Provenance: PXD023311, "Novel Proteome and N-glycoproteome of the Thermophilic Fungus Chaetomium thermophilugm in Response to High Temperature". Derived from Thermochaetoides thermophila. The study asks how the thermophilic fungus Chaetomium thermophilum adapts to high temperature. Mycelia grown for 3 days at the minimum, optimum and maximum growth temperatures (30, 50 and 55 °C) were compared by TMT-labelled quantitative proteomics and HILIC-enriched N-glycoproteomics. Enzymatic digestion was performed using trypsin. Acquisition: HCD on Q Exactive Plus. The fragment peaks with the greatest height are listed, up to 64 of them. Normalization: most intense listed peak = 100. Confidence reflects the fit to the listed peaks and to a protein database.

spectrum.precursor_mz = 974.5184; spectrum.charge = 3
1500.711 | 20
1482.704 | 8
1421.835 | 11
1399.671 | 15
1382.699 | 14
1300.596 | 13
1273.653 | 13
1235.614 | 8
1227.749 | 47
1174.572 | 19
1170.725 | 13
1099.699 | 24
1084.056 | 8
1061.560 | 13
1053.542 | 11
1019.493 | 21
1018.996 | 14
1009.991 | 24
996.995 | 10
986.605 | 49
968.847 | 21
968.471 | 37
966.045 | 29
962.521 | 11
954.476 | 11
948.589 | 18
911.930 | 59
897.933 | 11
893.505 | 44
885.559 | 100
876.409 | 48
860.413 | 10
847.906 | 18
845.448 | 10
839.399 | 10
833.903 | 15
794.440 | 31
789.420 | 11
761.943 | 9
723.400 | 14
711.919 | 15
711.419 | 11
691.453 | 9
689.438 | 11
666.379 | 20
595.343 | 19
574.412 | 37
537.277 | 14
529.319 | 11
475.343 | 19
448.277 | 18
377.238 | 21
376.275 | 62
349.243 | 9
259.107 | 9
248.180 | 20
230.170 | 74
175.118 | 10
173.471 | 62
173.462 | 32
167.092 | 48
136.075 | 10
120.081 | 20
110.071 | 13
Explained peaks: 376.275 y1 +K(+229.16); 475.343 y2 +V; 574.412 y3 +V; 689.438 y4 +D; 885.559 y6 +PV; 986.605 y7 +T; 1099.699 y8 +L; 1170.725 y9 +A; 1227.749 y10 +G; 1421.835 y11 +H(+57.02); 711.419 y11^2; 761.943 y12^2 +T; 377.238 b1 +(+229.16)-F; 448.277 b2 +A; 595.343 b3 +F; 666.379 b4 +A; 723.400 b5 +G; 794.440 b6 +A; 893.505 b7 +V; 1053.542 b8 +C(+57.02); 1300.596 b10 +C(+57.02)S; 1399.671 b11 +V; 1500.711 b12 +T; 847.906 b13^2 +H(+57.02); 876.409 b14^2 +G; 911.930 b15^2 +A; 968.471 b16^2 +L; 1018.996 b17^2 +T; 1174.572 b20^2 +PVD; 1273.653 b22^2 +VV; 1482.704 b12-H2O; 1009.991 b17-H2O^2; 349.243 a1; 968.847 precursor-NH3^3; 110.071 H immonium; 120.081 F immonium; 230.170 tag ion; 711.919 y11^2 isotope; 1019.493 b17^2 isotope
Possible identities: {"(+229.16)-FAFAGAVC(+57.02)C(+57.02)SVTH(+57.02)GALTPVDVVK(+229.16)": 0.90}
Mods: a TMT 6/10/11-plex tag on the N-terminus, carbamidomethylation on C8, carbamidomethylation on C9, carbamidomethylation on H13 and a TMT 6/10/11-plex tag on K23; Formula: C125[13C]8H211N31[15N]2O36S2; Precursor mass error: -0.4 ppm; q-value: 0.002; Source protein: Putative mitochondrial phosphate carrier protein (CTHT_0005820, G0RY88); Protein positions: 18-40; Protein's organism: Chaetomium thermophilum; Order taken from the database: C9-S10, P18-V19